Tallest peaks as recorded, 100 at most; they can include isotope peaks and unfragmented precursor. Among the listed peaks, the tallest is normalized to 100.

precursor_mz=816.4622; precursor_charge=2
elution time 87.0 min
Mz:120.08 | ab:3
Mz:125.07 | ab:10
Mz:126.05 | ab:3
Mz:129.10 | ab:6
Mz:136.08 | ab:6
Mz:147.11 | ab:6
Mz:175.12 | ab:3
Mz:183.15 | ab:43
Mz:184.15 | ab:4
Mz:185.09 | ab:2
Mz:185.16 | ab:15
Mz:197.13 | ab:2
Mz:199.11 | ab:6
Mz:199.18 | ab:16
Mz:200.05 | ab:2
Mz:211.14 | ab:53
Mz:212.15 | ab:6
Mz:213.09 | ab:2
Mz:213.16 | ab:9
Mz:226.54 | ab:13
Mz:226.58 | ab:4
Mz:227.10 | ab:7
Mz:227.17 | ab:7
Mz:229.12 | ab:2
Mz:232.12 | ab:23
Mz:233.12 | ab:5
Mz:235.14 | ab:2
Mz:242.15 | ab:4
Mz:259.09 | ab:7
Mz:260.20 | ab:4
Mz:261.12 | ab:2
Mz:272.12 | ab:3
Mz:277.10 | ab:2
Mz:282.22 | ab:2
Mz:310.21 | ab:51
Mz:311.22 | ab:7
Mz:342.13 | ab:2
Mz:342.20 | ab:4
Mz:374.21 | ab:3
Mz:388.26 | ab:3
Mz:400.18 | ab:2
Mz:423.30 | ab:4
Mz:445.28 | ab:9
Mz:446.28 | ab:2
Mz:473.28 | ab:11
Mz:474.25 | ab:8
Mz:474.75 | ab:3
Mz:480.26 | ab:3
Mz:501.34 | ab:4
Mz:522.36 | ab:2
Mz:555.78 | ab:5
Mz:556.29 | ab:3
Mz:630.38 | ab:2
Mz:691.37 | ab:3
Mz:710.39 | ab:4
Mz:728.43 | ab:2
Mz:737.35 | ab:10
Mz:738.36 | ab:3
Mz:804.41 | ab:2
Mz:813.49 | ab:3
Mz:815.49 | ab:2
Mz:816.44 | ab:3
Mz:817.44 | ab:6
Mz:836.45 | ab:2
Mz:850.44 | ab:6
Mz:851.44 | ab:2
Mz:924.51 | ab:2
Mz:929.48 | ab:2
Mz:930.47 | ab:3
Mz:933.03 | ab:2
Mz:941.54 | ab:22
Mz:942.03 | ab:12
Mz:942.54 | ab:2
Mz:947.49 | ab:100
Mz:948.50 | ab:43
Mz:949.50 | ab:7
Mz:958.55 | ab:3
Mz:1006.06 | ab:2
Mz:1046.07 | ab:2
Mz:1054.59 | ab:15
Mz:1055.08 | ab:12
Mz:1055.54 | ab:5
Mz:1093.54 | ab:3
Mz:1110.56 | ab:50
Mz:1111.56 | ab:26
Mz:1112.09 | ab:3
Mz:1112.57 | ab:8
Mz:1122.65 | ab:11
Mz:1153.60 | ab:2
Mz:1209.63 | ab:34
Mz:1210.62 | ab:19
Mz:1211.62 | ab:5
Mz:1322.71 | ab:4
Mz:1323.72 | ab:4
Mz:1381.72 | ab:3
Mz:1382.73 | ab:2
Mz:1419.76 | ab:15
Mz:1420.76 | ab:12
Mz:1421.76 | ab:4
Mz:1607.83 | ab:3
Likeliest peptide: IVPIVYPIGAEASFR [99%]
Calculated mass: 1630.9083 Da; Precursor mass error: +1.0 ppm; Matched intensity: 68%; Backbone bonds with an ion: 9 of 14; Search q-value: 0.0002; Protein match: Elongation factor G (Ferpe_0029, H9U9J8); Residues: 148-162
Assignments: y9 947.49, int PI 211.14, b3 310.21, y10 1110.56, int PI-CO 183.15, y9 M+1 948.50, y11 1209.63, y10 M+1 1111.56, y11 M+1 1210.62, y13 1419.76, a2 185.16, y13 M+1 1420.76, int PIVY 473.28, y7 737.35, b2 213.16, y10 M+2 1112.57, y9^2+ 474.25, y9 M+2 949.50, b3 M+1 311.22, immonium Y 136.08, int PI M+1 212.15, y8 850.44, y10^2+ 555.78, y11 M+2 1211.62, y12 1322.71, b4 423.30, int PI-CO M+1 184.15, y13^2+ 710.39, y12 M+1 1323.72, int IGA 242.15, y13 M+2 1421.76, y9-NH3 930.47, int AEA 272.12, immonium F 120.08, y1 175.12, y7 M+1 738.36, y9^2+ M+1 474.75, y4 480.26, int YPI 374.21, y10^2+ M+1 556.29, y8 M+1 851.44, y9-H2O 929.48, int YP 261.12, b5 522.36, int VP 197.13, a3 282.22

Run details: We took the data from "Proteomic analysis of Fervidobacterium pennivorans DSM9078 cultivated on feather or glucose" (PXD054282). Organism: Fervidobacterium pennivorans DSM 9078. Experimental condition: strain: DSM 9078; genome: CP003260. Digest: trypsin. Acquired on Orbitrap Exploris 480.